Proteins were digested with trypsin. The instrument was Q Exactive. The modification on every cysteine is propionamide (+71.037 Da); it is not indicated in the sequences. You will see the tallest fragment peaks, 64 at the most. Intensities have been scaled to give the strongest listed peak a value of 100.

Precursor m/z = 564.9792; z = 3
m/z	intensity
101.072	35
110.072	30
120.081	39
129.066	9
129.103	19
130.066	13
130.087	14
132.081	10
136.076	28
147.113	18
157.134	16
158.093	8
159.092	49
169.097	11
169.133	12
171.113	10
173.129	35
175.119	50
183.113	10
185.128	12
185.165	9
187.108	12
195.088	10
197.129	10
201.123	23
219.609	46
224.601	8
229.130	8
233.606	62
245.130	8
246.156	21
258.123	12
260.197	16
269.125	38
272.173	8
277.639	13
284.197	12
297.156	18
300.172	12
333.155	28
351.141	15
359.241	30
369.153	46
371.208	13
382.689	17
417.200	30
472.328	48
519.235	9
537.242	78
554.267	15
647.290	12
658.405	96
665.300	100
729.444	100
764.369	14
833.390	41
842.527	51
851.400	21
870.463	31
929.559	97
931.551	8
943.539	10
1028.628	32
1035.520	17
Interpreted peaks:
729.444 → y6
665.300 → b7
929.559 → y8
658.405 → y5
537.242 → b6
233.606 → b5++
842.527 → y7
175.119 → y1
159.092 → Imm-W
472.328 → y4
369.153 → b4
833.390 → b9-H2O
269.125 → b6++
101.072 → Imm-Q
173.129 → int. SL-CO
1028.628 → y9
417.200 → b9-H2O++
359.241 → y3
110.072 → Imm-H
333.155 → b7++
201.123 → int. SL
246.156 → y2
851.400 → b9
297.156 → int. PAQ
382.689 → b8++
1035.520 → b11
157.134 → int. LA-CO
351.141 → b4-H2O
764.369 → b8
371.208 → int. LAW
647.290 → b7-H2O
300.172 → int. WL
185.128 → int. LA
187.108 → int. VS
258.123 → int. AW
169.097 → int. PA
183.113 → int. SL-H2O
195.088 → b2
519.235 → b6-H2O
158.093 → y1-NH3
224.601 → b5-H2O++
229.130 → y2-NH3
Leading candidate: HGSSPAQVSLAWLIAR, probability 0.99
Modifications: none
Intensity explained: 79%
Backbone bonds with an ion: 13 of 15
Order not fixed by the main ion series: H1-G2